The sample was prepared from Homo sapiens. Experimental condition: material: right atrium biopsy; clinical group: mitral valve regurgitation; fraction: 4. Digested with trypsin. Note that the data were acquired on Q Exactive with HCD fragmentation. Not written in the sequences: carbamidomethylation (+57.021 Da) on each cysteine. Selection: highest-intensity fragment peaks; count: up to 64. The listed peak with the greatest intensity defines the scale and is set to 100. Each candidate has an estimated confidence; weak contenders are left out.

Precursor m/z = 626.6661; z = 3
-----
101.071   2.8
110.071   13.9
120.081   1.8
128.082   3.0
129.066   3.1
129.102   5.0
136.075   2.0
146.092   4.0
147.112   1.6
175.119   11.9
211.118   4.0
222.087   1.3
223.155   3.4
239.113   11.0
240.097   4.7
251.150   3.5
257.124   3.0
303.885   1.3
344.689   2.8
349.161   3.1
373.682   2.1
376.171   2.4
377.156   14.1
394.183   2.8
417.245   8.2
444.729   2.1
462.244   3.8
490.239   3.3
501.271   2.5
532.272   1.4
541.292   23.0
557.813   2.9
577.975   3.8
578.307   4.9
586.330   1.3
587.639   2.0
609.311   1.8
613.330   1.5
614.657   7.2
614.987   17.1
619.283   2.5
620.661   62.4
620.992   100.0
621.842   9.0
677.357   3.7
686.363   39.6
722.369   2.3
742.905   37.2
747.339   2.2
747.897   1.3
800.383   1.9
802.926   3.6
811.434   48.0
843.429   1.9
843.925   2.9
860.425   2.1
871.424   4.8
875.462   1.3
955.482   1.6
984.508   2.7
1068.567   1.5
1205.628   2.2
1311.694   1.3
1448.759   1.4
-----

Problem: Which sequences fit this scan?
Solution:
#1 QQHIEQLLAERDLER, probability 99%

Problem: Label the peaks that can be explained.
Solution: 101.071 a1; 110.071 immonium H; 175.119 y1; 223.155 HI-CO internal; 239.113 b2-H2O; 240.097 b2-NH3; 251.150 HI internal; 257.124 b2; 344.689 y5++; 373.682 b6-H2O++; 376.171 b3-H2O; 377.156 b3-NH3; 394.183 b3; 417.245 y3; 444.729 y7++; 490.239 b4-NH3; 501.271 y8++; 532.272 y4; 541.292 y13+++; 557.813 y9++; 613.330 y10-NH3++; 619.283 b5-NH3; 620.661 prec-H2O+++; 620.992 prec-NH3+++; 621.842 y10++; 677.357 y11-H2O++; 686.363 y11++; 722.369 b12-H2O++; 742.905 y12++; 747.339 b6-NH3; 800.383 y6-NH3; 802.926 y13-NH3++; 811.434 y13++; 843.429 b14-H2O++; 843.925 b14-NH3++; 860.425 b7-NH3; 871.424 y7-NH3; 875.462 y14++; 984.508 y8-NH3